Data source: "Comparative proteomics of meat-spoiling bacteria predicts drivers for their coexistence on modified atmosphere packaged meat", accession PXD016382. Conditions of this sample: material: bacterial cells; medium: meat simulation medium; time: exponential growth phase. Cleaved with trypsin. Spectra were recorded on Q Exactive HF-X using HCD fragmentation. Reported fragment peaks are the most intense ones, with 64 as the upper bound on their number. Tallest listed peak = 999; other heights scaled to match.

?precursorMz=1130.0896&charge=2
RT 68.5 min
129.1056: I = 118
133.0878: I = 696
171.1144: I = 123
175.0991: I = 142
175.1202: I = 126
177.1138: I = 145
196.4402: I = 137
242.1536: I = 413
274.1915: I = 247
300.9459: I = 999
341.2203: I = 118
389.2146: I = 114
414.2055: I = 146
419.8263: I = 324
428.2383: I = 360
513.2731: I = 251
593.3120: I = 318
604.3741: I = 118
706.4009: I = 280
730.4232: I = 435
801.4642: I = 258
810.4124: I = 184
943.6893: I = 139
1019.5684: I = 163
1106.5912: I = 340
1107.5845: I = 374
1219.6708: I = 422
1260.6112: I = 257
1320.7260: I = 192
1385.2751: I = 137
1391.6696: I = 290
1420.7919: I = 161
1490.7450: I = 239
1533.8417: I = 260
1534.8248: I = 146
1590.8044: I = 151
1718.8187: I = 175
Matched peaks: 730.4232 = y6, 801.4642 = y7, 1260.6112 = y11, 1391.6696 = y12, 1490.7450 = y13, 1718.8187 = y15, 242.1536 = b2, 428.2383 = b3
Shortlist: {"LQWIEVVMDQTDAPELLMK": 0.90}
PTMs: none
Theoretical neutral mass: 2258.1327 Da
Precursor error: +14.1 ppm
Share of listed intensity explained: 26%
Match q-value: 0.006
Measured neutral mass: 2258.165 Da
Residues the ladder does not order: L1-Q2, E5-V6, D9-D12, P14-K19